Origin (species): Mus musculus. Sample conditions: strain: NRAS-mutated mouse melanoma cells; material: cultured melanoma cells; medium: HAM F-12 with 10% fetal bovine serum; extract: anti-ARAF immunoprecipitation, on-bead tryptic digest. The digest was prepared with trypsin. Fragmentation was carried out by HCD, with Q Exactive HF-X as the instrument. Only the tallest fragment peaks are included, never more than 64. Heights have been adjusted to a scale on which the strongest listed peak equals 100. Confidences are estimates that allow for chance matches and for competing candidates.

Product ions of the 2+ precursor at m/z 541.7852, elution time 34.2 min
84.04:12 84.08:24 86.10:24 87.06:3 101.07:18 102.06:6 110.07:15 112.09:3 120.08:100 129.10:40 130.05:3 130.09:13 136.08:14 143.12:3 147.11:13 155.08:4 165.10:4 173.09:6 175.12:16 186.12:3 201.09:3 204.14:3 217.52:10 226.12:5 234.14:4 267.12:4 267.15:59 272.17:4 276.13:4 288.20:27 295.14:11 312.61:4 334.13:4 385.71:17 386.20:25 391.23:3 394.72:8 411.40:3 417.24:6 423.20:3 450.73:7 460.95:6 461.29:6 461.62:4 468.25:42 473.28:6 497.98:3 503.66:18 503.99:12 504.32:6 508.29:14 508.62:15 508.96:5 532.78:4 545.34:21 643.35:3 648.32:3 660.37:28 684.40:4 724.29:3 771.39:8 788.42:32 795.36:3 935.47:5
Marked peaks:
84.04  imm. E-H2O
84.08  imm. K-NH3
86.10  imm. L/I
101.07  imm. Q
102.06  imm. E
112.09  imm. R-NH3
120.08  imm. F
175.12  y1
267.15  a2
276.13  int. FQ
288.20  y2
295.14  b2
385.71  y6-H2O++
386.20  y6-NH3++
394.72  y6++
417.24  y3
423.20  b3
468.25  y7++
532.78  precursor-H2O++
545.34  y4
648.32  b5-H2O
660.37  y5
771.39  y6-NH3
788.42  y6
795.36  b6
Best hit: FFQDKELR [secure]
Mods: none
Elemental formula: C50H75N13O14
Precursor error: +0.2 ppm
Explained intensity: 64%
Cleavages seen: 7 of 7
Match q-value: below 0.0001
Observed mass: 1081.556 Da
Order not shown by the fragments: none